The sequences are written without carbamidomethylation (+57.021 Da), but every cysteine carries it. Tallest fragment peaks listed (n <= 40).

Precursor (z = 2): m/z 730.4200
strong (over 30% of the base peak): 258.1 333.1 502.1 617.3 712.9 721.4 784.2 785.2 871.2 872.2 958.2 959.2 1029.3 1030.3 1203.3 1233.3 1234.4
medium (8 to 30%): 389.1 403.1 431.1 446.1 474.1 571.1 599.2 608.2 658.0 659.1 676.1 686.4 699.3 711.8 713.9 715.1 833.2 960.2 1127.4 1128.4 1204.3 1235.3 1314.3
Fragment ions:
y2: 333.1
y3: 446.1
y6: 784.2
y7: 871.2
y8: 958.2
y9: 1029.3
y11: 1233.3
y11(2+): 617.3
b4: 431.1
b5: 502.1
b7: 676.1
b11: 1127.4
y11-H2O(2+): 608.2
b6-H2O: 571.1
b7-H2O: 658.0
a4: 403.1
a5: 474.1
precursor-H2O(2+): 721.4
y6 isotope: 785.2
y7 isotope: 872.2
y8 isotope: 959.2
y9 isotope: 1030.3
y11 isotope: 1234.4
First choice: LLGFASSPIQIWK [99%]
Modified residues: none; Molecular formula: C71H110N16O17; Theoretical neutral mass: 1458.8235 Da; Explained intensity: 68%; Backbone bonds with an ion: 7 of 12; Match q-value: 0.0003; Order not shown by the fragments: G3-F4, P8-Q10, W12-K13

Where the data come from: Enzymatic digestion was performed using trypsin. For these spectra the fragmentation method was CID. Fragment masses are of low resolution, good to about 0.5 m/z.